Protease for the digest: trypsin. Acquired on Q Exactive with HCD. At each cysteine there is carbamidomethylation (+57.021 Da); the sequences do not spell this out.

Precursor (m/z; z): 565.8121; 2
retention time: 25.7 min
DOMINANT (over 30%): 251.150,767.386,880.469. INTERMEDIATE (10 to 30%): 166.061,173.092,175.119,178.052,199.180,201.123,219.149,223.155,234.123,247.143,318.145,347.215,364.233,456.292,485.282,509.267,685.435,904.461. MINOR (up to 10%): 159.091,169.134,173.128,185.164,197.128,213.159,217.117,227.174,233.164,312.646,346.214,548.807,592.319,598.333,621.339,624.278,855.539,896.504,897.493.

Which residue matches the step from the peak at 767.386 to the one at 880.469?
Observed difference: 113.083. Matching residue: leucine or isoleucine (L/I). Residue mass: 113.084.

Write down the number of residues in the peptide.
Length: 9 residues.

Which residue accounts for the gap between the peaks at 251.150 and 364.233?
The gap is 113.083, which matches leucine or isoleucine (L/I), residue mass 113.084.

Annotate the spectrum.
[(175.119, "y1 +R"), (767.386, "y6"), (880.469, "y7 +L"), (509.267, "y8(2+) +H"), (251.150, "b2 +LH"), (364.233, "b3 +L"), (223.155, "a2")]

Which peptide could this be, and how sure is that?
LHLGYMQIR (95%)